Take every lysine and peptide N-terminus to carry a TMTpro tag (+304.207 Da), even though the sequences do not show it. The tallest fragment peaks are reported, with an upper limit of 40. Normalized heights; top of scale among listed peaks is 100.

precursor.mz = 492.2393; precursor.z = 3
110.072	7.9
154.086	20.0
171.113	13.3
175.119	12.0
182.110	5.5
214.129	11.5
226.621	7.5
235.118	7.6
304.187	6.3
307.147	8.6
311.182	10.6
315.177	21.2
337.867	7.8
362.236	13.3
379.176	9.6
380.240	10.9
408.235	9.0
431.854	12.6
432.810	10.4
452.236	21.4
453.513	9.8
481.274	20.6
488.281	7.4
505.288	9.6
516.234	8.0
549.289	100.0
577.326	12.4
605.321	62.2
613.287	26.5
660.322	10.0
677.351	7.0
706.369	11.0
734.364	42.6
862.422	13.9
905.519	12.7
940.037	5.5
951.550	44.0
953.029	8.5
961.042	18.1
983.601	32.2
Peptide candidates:
#1 GNEEQPHGM(ox)R	very strong, 99%
PTMs: oxidation on M9 | Molecular formula: C53[13C]7H96N18[15N]2O21S | Monoisotopic mass: 1473.6955 Da | Matched intensity: 55% | Bonds covered: 7 of 9
Ions assigned:
| m/z | ion |
|---|---|
| 110.07 | imm(H) |
| 175.12 | y1 |
| 307.15 | y5 2+ |
| 315.18 | y3-CH4SO |
| 362.24 | b1 |
| 379.18 | y3 |
| 452.24 | y4-CH4SO |
| 516.23 | y4 |
| 549.29 | y5-CH4SO |
| 577.33 | a3 |
| 605.32 | b3 |
| 613.29 | y5 |
| 677.35 | y6-CH4SO |
| 706.37 | a4 |
| 734.36 | b4 |
| 862.42 | b5 |

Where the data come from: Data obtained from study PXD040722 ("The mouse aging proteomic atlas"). The sample analysed here came from Mus musculus. Experimental condition: strain: C57BL/6J; genotype: wild type; mixed in run: ages 6, 15, 24 and 30 months. The protease here was trypsin. MS/MS acquired on Orbitrap Fusion Lumos.